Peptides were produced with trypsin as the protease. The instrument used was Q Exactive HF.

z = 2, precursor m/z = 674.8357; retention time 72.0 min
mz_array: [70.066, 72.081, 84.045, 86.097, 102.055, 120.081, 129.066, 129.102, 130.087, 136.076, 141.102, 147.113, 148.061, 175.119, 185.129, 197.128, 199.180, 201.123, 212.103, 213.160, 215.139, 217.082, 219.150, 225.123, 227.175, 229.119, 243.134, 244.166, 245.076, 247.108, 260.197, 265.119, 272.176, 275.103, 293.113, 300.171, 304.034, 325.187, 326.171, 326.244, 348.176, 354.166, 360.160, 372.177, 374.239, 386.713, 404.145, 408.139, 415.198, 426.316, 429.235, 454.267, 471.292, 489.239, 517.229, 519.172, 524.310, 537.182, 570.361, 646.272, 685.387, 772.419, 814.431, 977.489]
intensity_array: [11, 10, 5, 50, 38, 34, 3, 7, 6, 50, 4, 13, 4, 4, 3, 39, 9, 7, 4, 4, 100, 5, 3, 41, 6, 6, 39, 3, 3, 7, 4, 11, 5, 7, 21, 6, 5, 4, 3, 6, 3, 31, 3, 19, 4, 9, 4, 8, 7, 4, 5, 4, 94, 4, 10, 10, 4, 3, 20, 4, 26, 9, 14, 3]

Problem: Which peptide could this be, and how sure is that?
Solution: EIEYEDVPNLK
Probability correct: 99%

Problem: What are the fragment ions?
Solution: 147.113 is y1+ +K; 260.197 is y2+ +L; 374.239 is y3+ +N; 471.292 is y4+ +P; 570.361 is y5+ +V; 685.387 is y6+ +D; 814.431 is y7+ +E; 977.489 is y8+ +Y; 243.134 is b2+ +EI; 372.177 is b3+ +E; 129.102 is y1-H2O+; 130.087 is y1-NH3+; 454.267 is y4-NH3+; 225.123 is b2-H2O+; 354.166 is b3-H2O+; 517.229 is b4-H2O+; 646.272 is b5-H2O+; 102.055 is a1+; 215.139 is a2+; 197.128 is int(VP); 212.103 is int(PN); 217.082 is int(ED-CO); 245.076 is int(ED); 265.119 is int(EY-CO); 275.103 is int(EY-H2O); 293.113 is int(EY); 325.187 is int(PNL); 408.139 is int(YED); 537.182 is int(EYED); 70.066 is imm. P; 72.081 is imm. V; 84.045 is imm. E-H2O; 86.097 is imm. L/I; 136.076 is imm. Y